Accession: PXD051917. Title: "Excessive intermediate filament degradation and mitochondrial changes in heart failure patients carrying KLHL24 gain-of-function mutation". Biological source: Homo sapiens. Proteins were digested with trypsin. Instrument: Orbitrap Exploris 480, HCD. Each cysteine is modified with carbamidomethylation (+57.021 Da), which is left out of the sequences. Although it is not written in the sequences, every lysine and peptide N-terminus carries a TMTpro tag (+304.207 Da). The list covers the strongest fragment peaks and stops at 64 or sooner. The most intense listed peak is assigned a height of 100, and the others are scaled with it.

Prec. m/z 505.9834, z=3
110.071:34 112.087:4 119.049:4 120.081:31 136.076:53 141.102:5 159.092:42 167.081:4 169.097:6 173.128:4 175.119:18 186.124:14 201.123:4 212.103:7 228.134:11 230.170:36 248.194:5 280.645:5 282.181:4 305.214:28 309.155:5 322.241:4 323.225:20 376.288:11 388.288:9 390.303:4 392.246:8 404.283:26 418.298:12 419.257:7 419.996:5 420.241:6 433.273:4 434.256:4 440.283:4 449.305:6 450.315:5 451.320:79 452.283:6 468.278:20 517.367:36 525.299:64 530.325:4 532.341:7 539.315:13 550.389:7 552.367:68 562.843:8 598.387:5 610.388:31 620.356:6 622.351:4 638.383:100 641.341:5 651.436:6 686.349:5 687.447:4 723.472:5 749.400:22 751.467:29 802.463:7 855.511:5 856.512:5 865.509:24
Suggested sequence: YGLLNVTK
Confidence: very strong, 99%
Theoretical neutral mass: 1514.9318 Da
Bonds covered: 7 of 7
Taxon: Homo sapiens
Assigned peaks: 451.32 = y(1); 552.37 = y(2); 651.44 = y(3); 468.28 = b(1); 525.30 = b(2); 638.38 = b(3); 751.47 = b(4); 865.51 = b(5); 440.28 = a(1); 610.39 = a(3); 723.47 = a(4); 173.13 = VT-28 internal; 201.12 = VT internal; 228.13 = LN internal; 136.08 = imm. Y; 305.21 = intact tag